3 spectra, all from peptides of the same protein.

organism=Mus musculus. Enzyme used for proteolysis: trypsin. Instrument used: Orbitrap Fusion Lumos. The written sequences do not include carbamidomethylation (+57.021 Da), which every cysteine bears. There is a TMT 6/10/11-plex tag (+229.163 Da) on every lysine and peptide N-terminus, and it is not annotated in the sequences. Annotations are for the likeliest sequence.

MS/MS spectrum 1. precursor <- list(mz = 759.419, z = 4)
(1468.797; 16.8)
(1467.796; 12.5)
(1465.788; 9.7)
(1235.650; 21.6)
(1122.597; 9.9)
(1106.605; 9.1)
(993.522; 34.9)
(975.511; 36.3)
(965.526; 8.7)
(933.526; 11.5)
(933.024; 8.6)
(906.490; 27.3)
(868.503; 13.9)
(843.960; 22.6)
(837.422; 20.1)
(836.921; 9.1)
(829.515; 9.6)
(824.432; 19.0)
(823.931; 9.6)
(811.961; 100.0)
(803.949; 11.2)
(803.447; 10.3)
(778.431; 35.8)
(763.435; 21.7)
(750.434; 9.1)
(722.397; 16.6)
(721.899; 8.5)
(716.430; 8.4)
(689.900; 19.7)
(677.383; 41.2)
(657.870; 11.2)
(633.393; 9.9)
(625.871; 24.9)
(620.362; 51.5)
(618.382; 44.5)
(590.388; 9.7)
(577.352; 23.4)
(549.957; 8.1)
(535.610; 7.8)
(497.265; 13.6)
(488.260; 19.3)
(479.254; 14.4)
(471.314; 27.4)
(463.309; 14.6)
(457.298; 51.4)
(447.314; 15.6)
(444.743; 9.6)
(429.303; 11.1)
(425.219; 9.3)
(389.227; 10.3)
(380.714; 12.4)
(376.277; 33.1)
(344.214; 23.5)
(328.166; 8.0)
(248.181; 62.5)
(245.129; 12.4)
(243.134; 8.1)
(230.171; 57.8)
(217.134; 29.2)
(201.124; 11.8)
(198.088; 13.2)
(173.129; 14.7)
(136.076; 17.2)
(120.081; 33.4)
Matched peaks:
376.277 → y1 +K
447.314 → y2 +A
633.393 → y3 +W
657.870 → y9++
721.899 → y10++ +Q
843.960 → y12++ +PF
344.214 → b1 +N
457.298 → b2 +L
620.362 → b3 +Y
677.383 → b4 +G
778.431 → b5 +T
906.490 → b6 +Q
993.522 → b7 +S
1106.605 → b8 +L
1235.650 → b9 +E
716.430 → y4-CH4SO
829.515 → y5-CH4SO
625.871 → y9-CH4SO++
689.900 → y10-CH4SO++
811.961 → y12-CH4SO++
975.511 → b7-H2O
429.303 → a2
750.434 → a5
965.526 → a7
120.081 → imm. F
136.076 → imm. Y
230.171 → intact tag
Possible sequences:
1. NLYGTQSLELPFQGAHRLM(+15.99)WAK, 99%

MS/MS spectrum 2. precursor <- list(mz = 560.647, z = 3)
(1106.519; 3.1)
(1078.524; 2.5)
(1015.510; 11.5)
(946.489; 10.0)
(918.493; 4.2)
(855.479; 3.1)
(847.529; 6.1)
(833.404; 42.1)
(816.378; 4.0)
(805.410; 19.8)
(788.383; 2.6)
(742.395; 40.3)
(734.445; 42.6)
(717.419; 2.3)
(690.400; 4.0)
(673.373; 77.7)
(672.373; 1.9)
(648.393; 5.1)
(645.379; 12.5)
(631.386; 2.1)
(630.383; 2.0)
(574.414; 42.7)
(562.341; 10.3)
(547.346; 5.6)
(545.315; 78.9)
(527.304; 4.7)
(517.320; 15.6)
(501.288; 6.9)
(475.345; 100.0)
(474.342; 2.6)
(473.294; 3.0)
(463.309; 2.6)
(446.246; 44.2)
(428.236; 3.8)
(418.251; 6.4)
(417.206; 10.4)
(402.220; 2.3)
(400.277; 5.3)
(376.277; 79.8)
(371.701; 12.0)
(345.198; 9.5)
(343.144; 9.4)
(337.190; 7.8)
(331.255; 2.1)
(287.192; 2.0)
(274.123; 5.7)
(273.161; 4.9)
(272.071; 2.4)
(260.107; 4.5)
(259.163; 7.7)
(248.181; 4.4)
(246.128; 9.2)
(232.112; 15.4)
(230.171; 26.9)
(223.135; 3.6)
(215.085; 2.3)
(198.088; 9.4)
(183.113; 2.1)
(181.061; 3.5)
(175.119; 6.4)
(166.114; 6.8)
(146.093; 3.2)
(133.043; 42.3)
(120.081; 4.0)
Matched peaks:
376.277 → y1 +K
475.345 → y2 +V
574.414 → y3 +V
734.445 → y4 +C
847.529 → y5 +L
345.198 → b1 +D
446.246 → b2 +T
545.315 → b3 +V
673.373 → b4 +Q
833.404 → b5 +C
946.489 → b6 +L
1106.519 → b7 +C
717.419 → y4-NH3
428.236 → b2-H2O
527.304 → b3-H2O
816.378 → b5-NH3
418.251 → a2
517.320 → a3
645.379 → a4
805.410 → a5
918.493 → a6
1078.524 → a7
232.112 → int CV-CO
246.128 → int CL-CO
260.107 → int CV
274.123 → int CL
133.043 → imm. C(cam)
230.171 → intact tag
Possible sequences:
1. DTVQCLCVVK, 99%

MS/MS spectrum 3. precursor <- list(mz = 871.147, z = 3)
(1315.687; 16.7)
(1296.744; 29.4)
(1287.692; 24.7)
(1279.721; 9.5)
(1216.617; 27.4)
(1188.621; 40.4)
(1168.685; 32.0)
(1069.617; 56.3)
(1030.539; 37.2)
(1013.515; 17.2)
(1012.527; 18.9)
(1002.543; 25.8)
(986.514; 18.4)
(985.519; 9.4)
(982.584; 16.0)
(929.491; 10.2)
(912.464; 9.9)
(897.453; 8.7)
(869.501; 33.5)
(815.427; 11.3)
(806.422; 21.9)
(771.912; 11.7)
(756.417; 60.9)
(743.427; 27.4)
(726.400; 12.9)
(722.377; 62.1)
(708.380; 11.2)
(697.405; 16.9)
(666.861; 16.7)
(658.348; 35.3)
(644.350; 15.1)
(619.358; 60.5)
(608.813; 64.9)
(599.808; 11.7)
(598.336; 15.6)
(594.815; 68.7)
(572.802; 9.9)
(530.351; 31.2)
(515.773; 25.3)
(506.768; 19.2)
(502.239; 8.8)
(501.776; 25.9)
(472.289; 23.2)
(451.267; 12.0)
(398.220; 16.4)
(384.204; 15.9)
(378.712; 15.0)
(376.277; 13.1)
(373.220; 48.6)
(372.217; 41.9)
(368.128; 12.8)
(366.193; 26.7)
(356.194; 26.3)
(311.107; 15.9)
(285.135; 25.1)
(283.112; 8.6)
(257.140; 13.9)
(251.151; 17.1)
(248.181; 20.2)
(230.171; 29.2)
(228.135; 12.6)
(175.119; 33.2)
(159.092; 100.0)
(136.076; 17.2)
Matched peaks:
175.119 → y1 +R
373.220 → y3 +PT
472.289 → y4 +V
619.358 → y5 +F
756.417 → y6 +H
378.712 → y6++
869.501 → y7 +L
982.584 → y8 +L
1069.617 → y9 +S
1168.685 → y10 +V
1296.744 → y11 +Q
743.427 → b4
372.217 → b4++
929.491 → b6 +EG
1030.539 → b7 +T
515.773 → b7++
1216.617 → b8 +W
608.813 → b8++
1315.687 → b9 +V
658.348 → b9++
722.377 → b10++ +Q
771.912 → b11++ +V
815.427 → b12++ +S
356.194 → y3-NH3
228.135 → y4-NH3++
1279.721 → y11-NH3
726.400 → b4-NH3
912.464 → b6-NH3
1012.527 → b7-H2O
1013.515 → b7-NH3
506.768 → b7-H2O++
599.808 → b8-H2O++
806.422 → b12-H2O++
1002.543 → a7
1188.621 → a8
1287.692 → a9
251.151 → int LH
257.140 → int HF-CO
285.135 → int HF
384.204 → int HFV
398.220 → int LHF
451.267 → int SLLH
159.092 → imm. W
230.171 → intact tag
Possible sequences:
1. LREDEGTWVQVSLLHFVPTR, 99%

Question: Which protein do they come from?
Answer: Myelin-associated glycoprotein (Mag, P20917).

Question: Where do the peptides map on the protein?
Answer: LREDEGTWVQVSLLHFVPTR (189-208), DTVQCLCVVK (426-435), NLYGTQSLELPFQGAHRLMWAK (492-513).

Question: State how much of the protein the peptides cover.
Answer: 52 of 627 residues covered (8%).